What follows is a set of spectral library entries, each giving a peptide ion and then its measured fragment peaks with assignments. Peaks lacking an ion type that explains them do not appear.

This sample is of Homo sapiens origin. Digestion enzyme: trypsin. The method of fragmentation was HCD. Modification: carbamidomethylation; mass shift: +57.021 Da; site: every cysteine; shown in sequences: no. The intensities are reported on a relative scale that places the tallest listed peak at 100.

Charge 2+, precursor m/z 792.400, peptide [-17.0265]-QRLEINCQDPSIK
129.103;10 y1-H2O
130.087;8 y1-NH3
147.113;16 y1
167.082;4 int(PS-H2O)
185.092;6 int(PS)
260.197;9 y2
268.141;4 b2
280.166;4 int(PSI-H2O)
298.176;4 int(PSI)
347.229;3 y3
426.271;7 y4-H2O
444.282;96 y4
510.268;4 b4
623.352;5 b5
737.396;5 b6
897.427;3 b7
961.444;3 y8
1025.485;4 b8
1140.512;100 b9
1306.587;3 b11-H2O
1324.599;7 b11
1409.688;3 a12
1437.682;5 b12
Confidence: 99%

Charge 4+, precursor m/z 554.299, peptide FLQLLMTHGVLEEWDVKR
101.071;13 Q immonium
102.055;10 E immonium
104.053;10 M immonium
110.072;22 H immonium
120.081;100 F immonium
159.091;20 W immonium
175.119;22 y1
199.180;10 int(LL-CO)
214.155;8 int(LQ-CO)
227.175;7 int(LL)
233.164;39 a2
242.149;12 int(LQ)
261.160;11 b2
402.282;14 y3
517.310;11 y4
703.385;16 y5
832.426;11 y6
961.470;8 y7
1074.556;10 y8
1230.642;8 y10
Confidence: 99%

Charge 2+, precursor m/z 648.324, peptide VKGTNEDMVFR
175.120;8 y1
228.170;28 b2
552.295;9 y4
590.277;7 y10-NH3^2
598.793;55 y10^2
639.315;10 precursor-H2O^2
667.320;9 y5
796.351;7 y6
910.404;9 y7
1011.467;10 y8
1050.459;10 y9-H2O
1068.477;100 y9
Confidence: 99%